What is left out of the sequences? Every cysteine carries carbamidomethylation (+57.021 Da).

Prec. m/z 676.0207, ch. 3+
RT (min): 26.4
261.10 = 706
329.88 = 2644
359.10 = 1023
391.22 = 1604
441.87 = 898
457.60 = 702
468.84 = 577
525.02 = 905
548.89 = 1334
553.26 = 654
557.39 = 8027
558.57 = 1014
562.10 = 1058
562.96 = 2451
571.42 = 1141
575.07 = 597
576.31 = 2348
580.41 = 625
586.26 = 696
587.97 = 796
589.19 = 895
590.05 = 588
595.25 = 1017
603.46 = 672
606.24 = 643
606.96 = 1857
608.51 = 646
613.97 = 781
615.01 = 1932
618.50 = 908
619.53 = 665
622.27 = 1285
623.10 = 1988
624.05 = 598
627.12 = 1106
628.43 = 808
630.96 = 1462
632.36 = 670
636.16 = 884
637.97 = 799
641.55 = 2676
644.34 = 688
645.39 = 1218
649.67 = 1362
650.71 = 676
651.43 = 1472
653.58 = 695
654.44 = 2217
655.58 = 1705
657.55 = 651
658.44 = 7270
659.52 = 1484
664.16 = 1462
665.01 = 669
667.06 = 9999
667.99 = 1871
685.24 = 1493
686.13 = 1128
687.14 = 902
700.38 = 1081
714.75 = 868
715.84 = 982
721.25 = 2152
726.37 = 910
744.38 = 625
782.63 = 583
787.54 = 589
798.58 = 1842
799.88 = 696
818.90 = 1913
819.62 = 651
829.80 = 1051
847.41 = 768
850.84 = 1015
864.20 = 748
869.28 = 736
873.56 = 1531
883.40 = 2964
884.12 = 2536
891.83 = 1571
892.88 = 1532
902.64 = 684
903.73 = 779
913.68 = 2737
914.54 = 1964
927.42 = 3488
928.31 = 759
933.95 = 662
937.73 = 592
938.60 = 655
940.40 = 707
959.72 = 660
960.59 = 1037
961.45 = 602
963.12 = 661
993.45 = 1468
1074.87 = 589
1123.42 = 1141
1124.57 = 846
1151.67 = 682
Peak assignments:
- y3 +TDR, 391.22
- y6 +PAV, 658.44
- y6^2, 329.88
- y7 +E, 787.54
- y8 +D, 902.64
- y10^2 +PN, 557.39
- y11^2 +D, 615.01
- y13^2 +VI, 721.25
- b8, 798.58
- b9 +D, 913.68
- b11^2 +PN, 562.96
- b13^2 or b7, 685.24
- y6 M+1, 659.52
- b9 M+1, 914.54
Peptide matches:
1. KATATIVIDPNDEPAVTDR, probability 0.99
Mods: none; Calculated monoisotopic mass: 2025.0378 Da; Precursor mass error: +1.2 ppm; Share of listed intensity explained: 27%; Backbone bonds with an ion: 7 of 18; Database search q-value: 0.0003; Species: Eubacterium limosum; Precursor neutral mass: 2025.040 Da; Stretches of unproven order: K1-I6, V7-I8, P10-N11, P14-V16, T17-R19

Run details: The analysed material came from Eubacterium limosum. Recorded for this sample: strain: ATCC 8486; genome: CP019962.1; material: cells; treatment: gamma-butyrobetaine as growth substrate; dose: 50 mM; medium: defined anaerobic low salt medium. Digestion enzyme: trypsin. Data acquired on Orbitrap Fusion. MS2 resolution: low (0.5 m/z tolerance).